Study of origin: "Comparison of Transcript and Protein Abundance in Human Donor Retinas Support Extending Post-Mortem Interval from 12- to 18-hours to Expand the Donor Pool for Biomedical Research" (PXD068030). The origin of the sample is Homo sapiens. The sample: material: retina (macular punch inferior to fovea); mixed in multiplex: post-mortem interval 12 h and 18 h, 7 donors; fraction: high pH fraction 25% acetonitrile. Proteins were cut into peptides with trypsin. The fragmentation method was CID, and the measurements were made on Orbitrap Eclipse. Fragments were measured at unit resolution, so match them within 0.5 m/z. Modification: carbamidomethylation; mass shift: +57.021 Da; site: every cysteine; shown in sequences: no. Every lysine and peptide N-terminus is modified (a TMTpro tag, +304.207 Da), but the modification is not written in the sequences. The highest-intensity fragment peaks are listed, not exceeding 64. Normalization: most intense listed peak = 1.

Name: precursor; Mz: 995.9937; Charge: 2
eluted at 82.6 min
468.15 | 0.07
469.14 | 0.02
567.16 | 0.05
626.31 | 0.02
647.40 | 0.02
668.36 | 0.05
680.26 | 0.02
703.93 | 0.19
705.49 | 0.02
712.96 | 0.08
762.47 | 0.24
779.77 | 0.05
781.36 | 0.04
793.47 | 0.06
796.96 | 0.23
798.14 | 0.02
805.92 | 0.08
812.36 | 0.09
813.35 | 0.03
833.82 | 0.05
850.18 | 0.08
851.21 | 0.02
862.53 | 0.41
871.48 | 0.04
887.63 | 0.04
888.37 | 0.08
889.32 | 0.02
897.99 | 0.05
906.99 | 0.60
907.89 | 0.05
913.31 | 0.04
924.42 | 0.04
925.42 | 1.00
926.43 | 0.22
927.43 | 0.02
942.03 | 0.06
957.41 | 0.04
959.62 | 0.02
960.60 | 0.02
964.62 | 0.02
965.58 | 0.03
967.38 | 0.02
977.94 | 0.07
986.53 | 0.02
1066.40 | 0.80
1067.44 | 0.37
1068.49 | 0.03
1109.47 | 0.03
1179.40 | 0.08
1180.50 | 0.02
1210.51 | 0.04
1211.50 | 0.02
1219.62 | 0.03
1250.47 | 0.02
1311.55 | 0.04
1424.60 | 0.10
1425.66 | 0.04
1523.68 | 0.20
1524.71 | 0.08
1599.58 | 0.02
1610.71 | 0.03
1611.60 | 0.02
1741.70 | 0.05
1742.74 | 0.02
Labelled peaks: 468.15 y4 | 567.16 y5 | 680.26 y6 | 781.36 y7 | 1066.40 y10 | 1179.40 y11 | 1599.58 y15 | 626.31 b3 | 812.36 b5 | 925.42 b6 | 1109.47 b8 | 1210.51 b9 | 1311.55 b10 | 1424.60 b11 | 1523.68 b12 | 1610.71 b13 | 1741.70 b14 | 469.14 y4 iso1 | 813.35 b5 iso1 | 926.43 b6 iso1 | 1067.44 y10 iso1 | 1180.50 y11 iso1 | 1211.50 b9 iso1 | 1425.66 b11 iso1 | 1524.71 b12 iso1 | 1611.60 b13 iso1 | 1742.74 b14 iso1
Matches:
  SAYDALPSTTIVSMAC (99%)
Mods: only the fixed ones
Molecular formula: C79[13C]7H140N18[15N]2O29S2
Theoretical neutral mass: 1989.9712 Da